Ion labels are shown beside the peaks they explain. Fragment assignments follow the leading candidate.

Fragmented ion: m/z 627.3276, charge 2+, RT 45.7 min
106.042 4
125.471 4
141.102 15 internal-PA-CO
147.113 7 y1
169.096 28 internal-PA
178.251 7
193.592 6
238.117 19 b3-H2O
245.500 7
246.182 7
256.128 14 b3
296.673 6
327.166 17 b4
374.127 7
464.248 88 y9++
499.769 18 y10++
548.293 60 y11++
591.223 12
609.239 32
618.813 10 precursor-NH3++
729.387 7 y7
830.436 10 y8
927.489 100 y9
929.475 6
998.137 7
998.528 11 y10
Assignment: ASPAPTGSHSLTK (near certain, 99%)
Matched intensity: 80% | Bonds covered: 6 of 12 | Cleavage: one end was not made by the enzyme | Residues whose order the peaks leave open: A1-S2, G7-T12

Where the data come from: Sample details: organism: Saccharomyces cerevisiae. Proteolysis was carried out with trypsin. Fragmentation | HCD.